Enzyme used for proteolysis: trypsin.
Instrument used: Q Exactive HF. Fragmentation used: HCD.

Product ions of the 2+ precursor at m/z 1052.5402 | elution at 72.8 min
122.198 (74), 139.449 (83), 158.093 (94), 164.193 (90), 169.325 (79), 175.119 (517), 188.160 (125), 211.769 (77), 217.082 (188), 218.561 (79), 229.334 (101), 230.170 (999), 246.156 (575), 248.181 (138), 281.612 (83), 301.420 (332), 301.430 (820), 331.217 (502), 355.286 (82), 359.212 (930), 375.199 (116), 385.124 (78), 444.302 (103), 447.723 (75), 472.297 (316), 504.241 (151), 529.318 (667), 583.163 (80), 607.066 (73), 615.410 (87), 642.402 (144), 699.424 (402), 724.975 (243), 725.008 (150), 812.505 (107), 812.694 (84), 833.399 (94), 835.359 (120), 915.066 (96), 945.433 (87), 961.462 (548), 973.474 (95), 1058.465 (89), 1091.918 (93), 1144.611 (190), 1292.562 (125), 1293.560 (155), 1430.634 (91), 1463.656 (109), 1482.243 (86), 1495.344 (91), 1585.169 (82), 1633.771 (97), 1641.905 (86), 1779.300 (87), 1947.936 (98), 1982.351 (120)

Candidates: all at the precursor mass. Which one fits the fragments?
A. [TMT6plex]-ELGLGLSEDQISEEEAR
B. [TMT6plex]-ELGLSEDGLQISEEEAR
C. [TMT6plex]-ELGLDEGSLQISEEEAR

A

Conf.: confident, 99%
Fragment matches:
tag ion 230.170
b1 359.212
b3 529.318
y2 246.156
y8 961.462
y1 175.119
a1 331.217
b5 699.424
b2 472.297
int SE 217.082
y11+i 1293.560
y4 504.241
b4 642.402
y11 1292.562
y3 375.199
b6 812.505
a2 444.302
y7 833.399
y1-17 158.093
y9-18 1058.465